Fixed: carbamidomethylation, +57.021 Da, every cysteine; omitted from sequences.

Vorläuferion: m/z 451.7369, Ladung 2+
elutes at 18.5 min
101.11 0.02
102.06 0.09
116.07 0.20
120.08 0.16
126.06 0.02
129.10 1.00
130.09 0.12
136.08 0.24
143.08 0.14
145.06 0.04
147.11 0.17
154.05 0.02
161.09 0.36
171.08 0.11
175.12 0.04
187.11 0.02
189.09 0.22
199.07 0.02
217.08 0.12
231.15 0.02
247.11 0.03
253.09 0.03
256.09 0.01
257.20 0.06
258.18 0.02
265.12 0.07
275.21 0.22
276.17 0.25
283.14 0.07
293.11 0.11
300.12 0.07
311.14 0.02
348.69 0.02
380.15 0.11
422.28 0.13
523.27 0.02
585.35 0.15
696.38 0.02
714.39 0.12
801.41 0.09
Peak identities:
m/z 101.11: immonium K
m/z 102.06: immonium E
m/z 120.08: immonium F
m/z 129.10: y1-H2O
m/z 130.09: y1-NH3
m/z 136.08: immonium Y
m/z 147.11: y1
m/z 161.09: a2
m/z 171.08: b2-H2O
m/z 189.09: b2
m/z 199.07: internal-SE-H2O
m/z 217.08: internal-SE
m/z 257.20: y2-H2O
m/z 258.18: y2-NH3
m/z 265.12: internal-EY-CO
m/z 275.21: y2
m/z 276.17: internal-FK
m/z 283.14: internal-YF-CO
m/z 293.11: internal-EY
m/z 300.12: b3-H2O
m/z 311.14: internal-YF
m/z 348.69: y5-H2O^2
m/z 380.15: internal-SEY
m/z 422.28: y3
m/z 585.35: y4
m/z 696.38: y5-H2O
m/z 714.39: y5
m/z 801.41: y6
Putative peptide: TSEYFKK [99%]
Calculated mass: 901.4545 Da; Precursor error: +5.2 ppm; Share of listed intensity explained: 87%; Source protein: Alpha-mannosidase (FUT82_03790, A0AAE6ISU0); Location: 212-218; Neutral mass: 901.459 Da; Order not shown by the fragments: none

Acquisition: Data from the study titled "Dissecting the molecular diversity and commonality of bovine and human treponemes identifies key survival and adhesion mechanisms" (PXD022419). Experimental condition: material: cell pellet. Proteins were proteolysed with trypsin. Instrument used: Q Exactive.